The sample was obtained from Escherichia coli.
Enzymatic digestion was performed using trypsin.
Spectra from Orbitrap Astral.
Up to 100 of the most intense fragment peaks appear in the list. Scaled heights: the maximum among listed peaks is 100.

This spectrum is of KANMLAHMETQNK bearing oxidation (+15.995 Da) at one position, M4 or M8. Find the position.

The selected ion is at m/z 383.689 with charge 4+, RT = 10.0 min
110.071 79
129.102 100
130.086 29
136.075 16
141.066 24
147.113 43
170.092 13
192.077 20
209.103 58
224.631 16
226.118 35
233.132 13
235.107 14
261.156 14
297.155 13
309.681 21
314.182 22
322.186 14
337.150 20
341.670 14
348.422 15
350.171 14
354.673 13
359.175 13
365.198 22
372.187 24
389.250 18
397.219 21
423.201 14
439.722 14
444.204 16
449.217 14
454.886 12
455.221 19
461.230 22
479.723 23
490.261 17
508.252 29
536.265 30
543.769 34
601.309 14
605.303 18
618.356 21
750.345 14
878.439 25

M4 fits y7 2+ at 444.204, y8 2+ at 479.723 and y9 2+ at 536.265; the alternative, M8, fails to. The site turns out to be M4: KANM(+15.99)LAHMETQNK.

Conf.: near certain
Fragment assignments:
mz,ion
110.071,imm(H)
129.102,y1-H2O
130.086,y1-NH3
147.113,y1
261.156,y2
297.155,b3-NH3
314.182,b3
322.186,int(LAH)
372.187,y3-NH3
397.219,b4-CH4SO
444.204,y7 2+
479.723,y8 2+
490.261,y4
536.265,y9 2+
750.345,y6